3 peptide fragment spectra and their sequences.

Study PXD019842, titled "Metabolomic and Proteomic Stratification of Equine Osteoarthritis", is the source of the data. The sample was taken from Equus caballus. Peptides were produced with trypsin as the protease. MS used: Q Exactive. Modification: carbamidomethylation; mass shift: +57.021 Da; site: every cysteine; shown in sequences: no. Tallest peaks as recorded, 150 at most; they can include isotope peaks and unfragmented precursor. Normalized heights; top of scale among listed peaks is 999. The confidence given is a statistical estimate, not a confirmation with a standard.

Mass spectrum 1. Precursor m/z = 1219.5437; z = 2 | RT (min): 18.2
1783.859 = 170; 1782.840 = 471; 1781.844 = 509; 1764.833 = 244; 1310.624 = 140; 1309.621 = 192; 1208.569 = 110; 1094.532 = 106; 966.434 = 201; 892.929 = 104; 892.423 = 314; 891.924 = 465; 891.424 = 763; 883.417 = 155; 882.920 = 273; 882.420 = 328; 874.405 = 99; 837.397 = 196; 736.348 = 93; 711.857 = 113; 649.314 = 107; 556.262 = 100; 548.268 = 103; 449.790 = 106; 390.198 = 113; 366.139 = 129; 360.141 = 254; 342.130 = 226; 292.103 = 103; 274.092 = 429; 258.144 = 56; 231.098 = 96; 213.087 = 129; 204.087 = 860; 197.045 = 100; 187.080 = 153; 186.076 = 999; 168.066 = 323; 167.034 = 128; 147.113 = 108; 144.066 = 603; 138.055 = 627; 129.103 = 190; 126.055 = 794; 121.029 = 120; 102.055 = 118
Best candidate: ETEITNKETSTSANEK with O-linked sugar of composition HexNAc1Hex1NeuAc1 (+656.228 Da) (unlocalised), probability 90%
Peak annotations: 186.076 is HexNAc-H2O, 204.087 is HexNAc, 891.424 is Y0^2+, 138.055 is HexNAc fragment, 144.066 is HexNAc fragment, 1781.844 is Y0, 1782.840 is Y0 13C, 891.924 is Y0^2+ 13C, 274.092 is NeuAc-H2O, 168.066 is HexNAc-2H2O, 892.423 is Y0^2+ 13C2, 360.141 is b3, 342.130 is b3-18, 966.434 is y9, 837.397 is y8, 1309.621 is y12, 129.103 is y1-18, 187.080 is HexNAc-H2O 13C, 1310.624 is y12 13C, 213.087 is b2-18, 366.139 is HexHexNAc, 102.055 is a1, 711.857 is y13^2+, 390.198 is y3, 1208.569 is y11, 147.113 is y1, 649.314 is y6, 1094.532 is y10, 892.929 is Y0^2+ 13C3, 548.268 is y5, 292.103 is NeuAc, 556.262 is b5-18, 231.098 is b2, 736.348 is y7, 258.144 is y2-18

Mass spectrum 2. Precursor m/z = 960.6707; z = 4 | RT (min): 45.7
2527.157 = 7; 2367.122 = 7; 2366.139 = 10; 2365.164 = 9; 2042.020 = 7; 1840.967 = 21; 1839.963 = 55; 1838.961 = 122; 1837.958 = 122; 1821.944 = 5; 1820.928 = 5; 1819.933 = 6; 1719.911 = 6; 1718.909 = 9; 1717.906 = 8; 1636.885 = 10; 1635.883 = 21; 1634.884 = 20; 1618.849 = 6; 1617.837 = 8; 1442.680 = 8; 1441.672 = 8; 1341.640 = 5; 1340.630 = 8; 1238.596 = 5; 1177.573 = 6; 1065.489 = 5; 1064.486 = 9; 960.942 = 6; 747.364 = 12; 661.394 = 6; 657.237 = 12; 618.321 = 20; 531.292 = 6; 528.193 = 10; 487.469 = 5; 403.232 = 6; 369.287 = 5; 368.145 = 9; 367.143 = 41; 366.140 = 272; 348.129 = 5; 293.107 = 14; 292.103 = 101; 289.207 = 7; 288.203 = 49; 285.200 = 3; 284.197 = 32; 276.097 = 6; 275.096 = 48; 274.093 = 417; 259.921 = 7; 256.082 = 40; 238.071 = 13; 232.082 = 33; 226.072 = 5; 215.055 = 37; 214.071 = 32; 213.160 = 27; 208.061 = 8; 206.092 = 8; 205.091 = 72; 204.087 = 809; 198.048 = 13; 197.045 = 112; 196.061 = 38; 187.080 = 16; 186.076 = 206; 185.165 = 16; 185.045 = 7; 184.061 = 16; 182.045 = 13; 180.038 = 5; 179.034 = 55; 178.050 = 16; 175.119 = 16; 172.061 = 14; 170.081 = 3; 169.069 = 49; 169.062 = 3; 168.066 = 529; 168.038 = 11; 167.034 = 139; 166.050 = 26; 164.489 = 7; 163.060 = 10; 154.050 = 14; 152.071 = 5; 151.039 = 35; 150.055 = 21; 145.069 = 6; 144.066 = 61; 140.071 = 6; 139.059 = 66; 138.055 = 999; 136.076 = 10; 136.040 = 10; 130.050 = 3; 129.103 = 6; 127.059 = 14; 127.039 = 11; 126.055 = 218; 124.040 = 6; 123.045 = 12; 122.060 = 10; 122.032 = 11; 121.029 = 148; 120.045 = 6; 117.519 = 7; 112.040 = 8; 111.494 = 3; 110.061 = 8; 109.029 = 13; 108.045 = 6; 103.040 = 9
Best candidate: VLAITYLN(HexNAc4Hex5NeuAc2)ESQDLR, probability 90%
Theoretical neutral mass: 3838.6400 Da
Intensity explained: 75%
Peak annotations: 138.055 is HexNAc fragment, 204.087 is HexNAc, 168.066 is HexNAc-2H2O, 274.093 is NeuAc-H2O, 366.140 is HexHexNAc, 186.076 is HexNAc-H2O, 1838.961 is Y1 13C, 1837.958 is Y1, 292.103 is NeuAc, 205.091 is HexNAc 13C, 139.059 is HexNAc fragment 13C, 144.066 is HexNAc fragment, 1839.963 is Y1 13C2, 169.069 is HexNAc-2H2O 13C, 288.203 is y2, 275.096 is NeuAc-H2O 13C, 367.143 is HexHexNAc 13C, 284.197 is b3, 213.160 is b2, 1840.967 is Y1 13C3, 1635.883 is Y0 13C, 1634.884 is Y0, 618.321 is y5, 187.080 is HexNAc-H2O 13C, 185.165 is a2, 175.119 is y1, 293.107 is NeuAc 13C, 747.364 is y6, 657.237 is HexHexNAcNeuAc, 136.076 is Imm-Y, 1636.885 is Y0 13C2, 368.145 is HexHexNAc 13C2, 206.092 is HexNAc 13C2, 289.207 is y2 13C, 276.097 is NeuAc-H2O 13C2, 145.069 is HexNAc fragment 13C, 285.200 is b3 13C

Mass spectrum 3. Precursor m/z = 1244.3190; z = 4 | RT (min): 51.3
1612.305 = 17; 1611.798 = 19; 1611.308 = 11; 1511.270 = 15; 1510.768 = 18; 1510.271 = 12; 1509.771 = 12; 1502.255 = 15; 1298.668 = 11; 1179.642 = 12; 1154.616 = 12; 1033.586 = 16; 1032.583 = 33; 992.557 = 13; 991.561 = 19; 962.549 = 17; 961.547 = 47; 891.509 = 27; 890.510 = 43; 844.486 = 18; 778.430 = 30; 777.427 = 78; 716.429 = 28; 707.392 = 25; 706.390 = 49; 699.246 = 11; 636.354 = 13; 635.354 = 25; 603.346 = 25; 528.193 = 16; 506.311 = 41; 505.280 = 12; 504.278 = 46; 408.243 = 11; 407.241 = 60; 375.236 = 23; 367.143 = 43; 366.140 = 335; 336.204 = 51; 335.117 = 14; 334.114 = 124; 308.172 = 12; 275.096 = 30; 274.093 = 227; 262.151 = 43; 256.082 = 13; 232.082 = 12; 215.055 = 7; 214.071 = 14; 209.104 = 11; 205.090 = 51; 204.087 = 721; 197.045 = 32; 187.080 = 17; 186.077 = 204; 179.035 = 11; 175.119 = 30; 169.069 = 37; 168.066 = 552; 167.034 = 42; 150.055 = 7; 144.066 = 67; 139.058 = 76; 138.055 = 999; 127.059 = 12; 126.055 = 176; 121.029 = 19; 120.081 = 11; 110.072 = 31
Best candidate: VVHAVEAALAAFNAQNNGSYFQLVEISR carrying about 1956 Da of N-glycan of unsettled composition, probability 90%
Peak annotations: 138.055 is HexNAc fragment, 204.087 is HexNAc, 168.066 is HexNAc-2H2O, 366.140 is HexHexNAc, 186.077 is HexNAc-H2O, 777.427 is b8, 139.058 is HexNAc fragment 13C, 144.066 is HexNAc fragment, 407.241 is b4, 336.204 is b3, 205.090 is HexNAc 13C, 706.390 is b7, 961.547 is b10, 504.278 is y4, 367.143 is HexHexNAc 13C, 262.151 is y2, 890.510 is b9, 506.311 is b5, 169.069 is HexNAc-2H2O 13C, 1032.583 is b11, 110.072 is Imm-H, 778.430 is b8 13C, 175.119 is y1, 716.429 is y6, 891.509 is b9 13C, 603.346 is y5, 635.354 is b6, 707.392 is b7 13C, 375.236 is y3, 991.561 is y8, 1611.798 is Y1^2+ 13C, 1510.768 is Y0^2+ 13C2, 844.486 is y7, 1612.305 is Y1^2+ 13C2, 187.080 is HexNAc-H2O 13C, 962.549 is b10 13C, 1033.586 is b11 13C, 528.193 is Hex2HexNAc, 1511.270 is Y0^2+ 13C3, 636.354 is b6 13C, 992.557 is y8 13C, 1509.771 is Y0^2+, 1154.616 is y9, 308.172 is int(VHA), 1179.642 is b12, 1510.271 is Y0^2+ 13C, 505.280 is y4 13C, 209.104 is int(HA), 1298.668 is y11, 120.081 is Imm-F, 1611.308 is Y1^2+, 408.243 is b4 13C